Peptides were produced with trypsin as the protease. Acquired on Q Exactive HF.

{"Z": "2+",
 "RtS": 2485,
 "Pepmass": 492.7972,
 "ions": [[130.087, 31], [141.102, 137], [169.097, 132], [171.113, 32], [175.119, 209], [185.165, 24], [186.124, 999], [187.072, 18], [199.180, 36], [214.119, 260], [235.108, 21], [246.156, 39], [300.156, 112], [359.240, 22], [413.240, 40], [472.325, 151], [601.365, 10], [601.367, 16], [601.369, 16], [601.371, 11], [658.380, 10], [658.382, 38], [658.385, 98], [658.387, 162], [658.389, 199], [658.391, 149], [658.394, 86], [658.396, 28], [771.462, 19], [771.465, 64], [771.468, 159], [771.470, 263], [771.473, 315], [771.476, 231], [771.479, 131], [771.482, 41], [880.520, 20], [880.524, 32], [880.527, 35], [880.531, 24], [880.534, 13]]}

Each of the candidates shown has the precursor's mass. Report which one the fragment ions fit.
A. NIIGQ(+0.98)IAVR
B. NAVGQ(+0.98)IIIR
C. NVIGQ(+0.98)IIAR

C

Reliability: confident, 99%
Peaks accounted for:
171.113  internal-IG
175.119  y1
186.124  a2
187.072  internal-GQ(+0.98)
214.119  b2
246.156  y2
300.156  internal-IGQ(+0.98)
359.240  y3
413.240  internal-IGQ(+0.98)I
472.325  y4
601.367  y5
658.389  y6
771.473  y7